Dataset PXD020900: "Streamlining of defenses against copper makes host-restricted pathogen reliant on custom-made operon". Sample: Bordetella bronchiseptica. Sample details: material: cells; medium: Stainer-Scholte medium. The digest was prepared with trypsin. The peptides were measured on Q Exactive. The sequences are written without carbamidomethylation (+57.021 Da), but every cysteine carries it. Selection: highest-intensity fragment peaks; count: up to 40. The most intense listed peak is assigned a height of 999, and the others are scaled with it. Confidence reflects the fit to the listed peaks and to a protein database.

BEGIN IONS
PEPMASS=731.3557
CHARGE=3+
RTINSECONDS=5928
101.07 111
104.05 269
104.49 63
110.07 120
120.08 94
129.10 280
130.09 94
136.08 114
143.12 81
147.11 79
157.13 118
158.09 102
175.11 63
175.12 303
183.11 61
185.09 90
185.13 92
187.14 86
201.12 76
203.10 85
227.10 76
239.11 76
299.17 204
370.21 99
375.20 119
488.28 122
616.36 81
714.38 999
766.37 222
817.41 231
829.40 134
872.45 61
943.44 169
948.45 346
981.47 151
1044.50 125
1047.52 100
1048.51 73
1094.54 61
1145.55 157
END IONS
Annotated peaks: 175.12 (y(1)); 375.20 (y(3)); 488.28 (y(4)); 714.38 (y(6)); 829.40 (y(7)); 943.44 (y(8)); 1044.50 (y(9)); 1145.55 (y(10)); 817.41 (b(9)); 948.45 (b(10)); 1047.52 (b(11)); 158.09 (y(1)-NH3); 157.13 (int LA-CO); 175.11 (int TT-CO); 183.11 (int VT-H2O); 185.09 (int TT-H2O); 185.13 (int LA); 201.12 (int VT); 203.10 (int TT); 227.10 (int PE); 104.05 (imm(M))
Candidate: KSVTTGEGGMVTTNDPELAER [0.99]
Mods: none
Monoisotopic mass: 2191.0427 Da
Matched intensity: 64%
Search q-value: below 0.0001
Observed mass: 2191.045 Da